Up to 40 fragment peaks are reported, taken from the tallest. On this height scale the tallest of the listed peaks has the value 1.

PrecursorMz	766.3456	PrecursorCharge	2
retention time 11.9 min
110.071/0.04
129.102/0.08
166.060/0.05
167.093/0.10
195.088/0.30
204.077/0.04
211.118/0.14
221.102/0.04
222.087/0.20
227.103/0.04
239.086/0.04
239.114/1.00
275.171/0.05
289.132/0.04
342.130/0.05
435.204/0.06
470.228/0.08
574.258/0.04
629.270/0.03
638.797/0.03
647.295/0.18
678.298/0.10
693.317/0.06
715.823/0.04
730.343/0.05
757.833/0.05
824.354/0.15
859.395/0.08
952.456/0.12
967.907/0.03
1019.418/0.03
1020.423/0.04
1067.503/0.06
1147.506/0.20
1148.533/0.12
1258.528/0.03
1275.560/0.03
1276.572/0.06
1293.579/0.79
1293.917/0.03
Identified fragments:
m/z 110.071: imm. H
m/z 211.118: a2
m/z 221.102: b2-H2O
m/z 227.103: internal PE
m/z 239.114: b2
m/z 275.171: y2
m/z 289.132: internal C(cam)K
m/z 342.130: internal PED
m/z 435.204: y3
m/z 470.228: internal PEDK
m/z 629.270: b10++
m/z 647.295: y10++
m/z 693.317: b11++
m/z 715.823: y11++
m/z 730.343: internal PEDKPY
m/z 757.833: parent-NH3++
m/z 824.354: y6
m/z 952.456: y7
m/z 1275.560: y10-H2O
m/z 1293.579: y10
Possible sequences:
* THPEDKPYEC(cam)KQ: 0.99
Precursor mass error: -0.4 ppm | Share of listed intensity explained: 65% | Measured neutral mass: 1530.677 Da | Stretches of unproven order: P3-D5, P7-E9

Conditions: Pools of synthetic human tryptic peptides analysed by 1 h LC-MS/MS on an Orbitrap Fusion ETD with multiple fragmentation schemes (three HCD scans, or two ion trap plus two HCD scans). Recorded for this sample: run type: standard. Ion dissociation was performed by HCD. Material: synthetic peptides.